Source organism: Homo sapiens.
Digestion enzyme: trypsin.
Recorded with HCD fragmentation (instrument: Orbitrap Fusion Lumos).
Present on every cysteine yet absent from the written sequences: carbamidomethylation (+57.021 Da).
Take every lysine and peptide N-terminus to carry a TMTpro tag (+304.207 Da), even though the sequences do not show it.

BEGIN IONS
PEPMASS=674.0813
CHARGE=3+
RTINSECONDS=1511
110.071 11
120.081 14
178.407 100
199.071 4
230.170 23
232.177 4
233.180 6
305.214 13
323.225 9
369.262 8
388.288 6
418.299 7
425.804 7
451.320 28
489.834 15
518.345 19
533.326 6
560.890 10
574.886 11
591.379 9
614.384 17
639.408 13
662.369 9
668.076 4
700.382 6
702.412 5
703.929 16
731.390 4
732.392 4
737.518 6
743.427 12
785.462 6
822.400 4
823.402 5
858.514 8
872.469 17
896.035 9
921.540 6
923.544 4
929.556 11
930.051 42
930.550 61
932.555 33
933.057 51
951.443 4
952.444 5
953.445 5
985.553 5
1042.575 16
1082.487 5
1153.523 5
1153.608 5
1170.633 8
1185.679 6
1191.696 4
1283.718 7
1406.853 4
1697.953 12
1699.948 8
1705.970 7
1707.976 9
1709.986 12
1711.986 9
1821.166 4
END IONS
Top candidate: KIQGIEEYK, probability 0.99
Modified residues: only the fixed ones
Formula: C74[13C]21H157N15[15N]6O25
Source protein: Cytoplasmic dynein 1 light intermediate chain 1 (DYNC1LI1, Q9Y6G9)
Organism: Homo sapiens
Interpreted peaks: {"tag ion": 305.214, "b1 2+": 369.262, "b2 2+": 425.804, "y1": 451.320, "b3 2+": 489.834, "b4 2+": 518.345, "b5 2+": 574.886, "y2": 614.384, "b6 2+": 639.408, "prec-H2O 3+": 668.076, "b7 2+": 703.929, "b1": 737.518, "y3": 743.427, "b8 2+": 785.462, "y4": 872.469, "y5": 985.553, "y6": 1042.575, "y7-NH3": 1153.608, "y7": 1170.633, "y8": 1283.718, "b7": 1406.853}